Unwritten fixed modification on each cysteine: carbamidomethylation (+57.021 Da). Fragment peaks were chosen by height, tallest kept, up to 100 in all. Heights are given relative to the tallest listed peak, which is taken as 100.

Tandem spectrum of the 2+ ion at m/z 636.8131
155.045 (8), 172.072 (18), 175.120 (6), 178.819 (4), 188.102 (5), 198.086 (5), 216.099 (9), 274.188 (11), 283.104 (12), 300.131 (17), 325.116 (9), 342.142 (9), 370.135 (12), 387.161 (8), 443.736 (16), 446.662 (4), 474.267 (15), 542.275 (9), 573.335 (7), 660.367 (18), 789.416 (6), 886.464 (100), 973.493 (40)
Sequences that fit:
1. GNQSPESVAEVR - 0.99
PTMs: none; Molecular formula: C51H85N17O21; Monoisotopic mass: 1271.6106 Da; Mass error: +0.8 ppm; Bond coverage: 9 of 11; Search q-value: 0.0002; Protein's organism: Ramazzottius varieornatus
Fragment matches:
175.120  y1
274.188  y2
474.267  y4
573.335  y5
660.367  y6
789.416  y7
886.464  y8
443.736  y8^2+
973.493  y9
172.072  b2
300.131  b3
387.161  b4
542.275  y10-18^2+
155.045  b2-17
283.104  b3-17
370.135  b4-17
188.102  internal QS-28
198.086  internal QS-18
216.099  internal QS

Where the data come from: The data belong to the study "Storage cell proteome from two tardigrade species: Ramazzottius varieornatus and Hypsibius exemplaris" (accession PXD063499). The study's record names Ramazzottius varieornatus and Hypsibius exemplaris. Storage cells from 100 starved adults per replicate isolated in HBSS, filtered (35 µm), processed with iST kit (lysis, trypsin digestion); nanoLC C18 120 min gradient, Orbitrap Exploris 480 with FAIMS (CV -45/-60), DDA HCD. Digestion of the proteins employed trypsin. Instrument used: Orbitrap Exploris 480. Fragmentation used: HCD.